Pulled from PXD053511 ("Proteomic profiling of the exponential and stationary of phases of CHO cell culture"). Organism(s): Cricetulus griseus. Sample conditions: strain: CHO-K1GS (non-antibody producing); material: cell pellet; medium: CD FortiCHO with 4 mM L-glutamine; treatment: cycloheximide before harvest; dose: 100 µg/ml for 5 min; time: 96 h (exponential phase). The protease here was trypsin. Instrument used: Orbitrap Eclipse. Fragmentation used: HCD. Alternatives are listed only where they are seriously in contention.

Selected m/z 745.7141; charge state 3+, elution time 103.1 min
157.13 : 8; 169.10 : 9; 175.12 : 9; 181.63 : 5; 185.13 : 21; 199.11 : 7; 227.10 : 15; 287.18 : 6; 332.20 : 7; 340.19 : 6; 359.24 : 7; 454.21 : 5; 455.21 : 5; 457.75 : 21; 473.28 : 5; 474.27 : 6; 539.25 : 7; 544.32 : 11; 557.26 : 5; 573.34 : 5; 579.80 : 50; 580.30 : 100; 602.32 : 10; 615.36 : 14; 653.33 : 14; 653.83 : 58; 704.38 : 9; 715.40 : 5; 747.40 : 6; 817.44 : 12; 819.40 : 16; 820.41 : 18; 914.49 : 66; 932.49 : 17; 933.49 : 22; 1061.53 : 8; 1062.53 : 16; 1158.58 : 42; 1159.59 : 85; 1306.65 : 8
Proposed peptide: ELENALGIGGFGYPAMAAINAR 90%
Mods: none; Formula: C99H155N27O30S; Calculated mass: 2234.1154 Da; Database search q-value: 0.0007; Protein match: Protein disulfide-isomerase A6 (Pdia6, A0A8C2MCQ6); Position in protein: 349-370; Observed mass: 2234.120 Da; Cleavage: one end was not made by the enzyme; Stretches of unproven order: E1-E3, N4-A5, L6-G12, A15-M16, I19-A21
Ions assigned:
| m/z | ion |
|---|---|
| 175.12 | y1 +R |
| 473.28 | y4 +INA |
| 544.32 | y5 +A |
| 615.36 | y6 +A |
| 817.44 | y8 +AM |
| 914.49 | y9 +P |
| 457.75 | y9^2+ |
| 932.49 | y19^2+ |
| 557.26 | b5 |
| 1158.58 | b12 |
| 539.25 | b5-H2O |